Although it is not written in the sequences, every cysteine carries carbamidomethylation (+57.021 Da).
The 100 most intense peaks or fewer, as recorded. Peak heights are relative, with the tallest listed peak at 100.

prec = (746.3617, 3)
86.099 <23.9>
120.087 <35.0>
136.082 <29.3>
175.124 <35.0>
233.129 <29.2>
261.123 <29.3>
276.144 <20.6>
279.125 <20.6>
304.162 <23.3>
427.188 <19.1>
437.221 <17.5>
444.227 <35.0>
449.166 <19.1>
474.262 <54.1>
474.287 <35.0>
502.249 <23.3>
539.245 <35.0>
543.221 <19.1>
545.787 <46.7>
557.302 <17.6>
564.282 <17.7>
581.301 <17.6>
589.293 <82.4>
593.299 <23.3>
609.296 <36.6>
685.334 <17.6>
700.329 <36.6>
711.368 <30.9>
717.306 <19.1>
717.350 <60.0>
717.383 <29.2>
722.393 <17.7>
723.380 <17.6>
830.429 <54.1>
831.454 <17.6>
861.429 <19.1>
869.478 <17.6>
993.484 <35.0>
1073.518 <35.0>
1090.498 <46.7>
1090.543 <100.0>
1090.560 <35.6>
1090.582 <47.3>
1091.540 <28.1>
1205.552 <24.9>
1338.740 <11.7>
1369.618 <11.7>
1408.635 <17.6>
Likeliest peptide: AFGFSVIFYDPYLQDGIER (99%)
Theoretical neutral mass: 2236.0841 Da
Matched intensity: 39%
Bond coverage: 9 of 18
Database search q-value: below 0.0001
Source protein: C-terminal-binding protein 2 (CTBP2, P56545)
Location: 201-219
Species: Homo sapiens
Neutral mass: 2236.063 Da
Order taken from the database: A1-V6, F8-D10, G16-I17, E18-R19
Matched peaks: y2 304.162 | y4 474.262 | y5 589.293 | y6 717.350 | y7 830.429 | y8 993.484 | y9 1090.560 | y9 2+ 545.787 | b6 609.296 | b7 722.393 | y6-NH3 700.329 | y9-NH3 1073.518 | internal-IFYD 539.245 | immonium L/I 86.099

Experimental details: The sample derives from Homo sapiens. Sample conditions: strain: 201B7 induced pluripotent stem cell line (passage 32); material: cell lysate tryptic digest. The peptides come from proteins digested with trypsin. The experiment used TripleTOF 5600 as its mass spectrometer.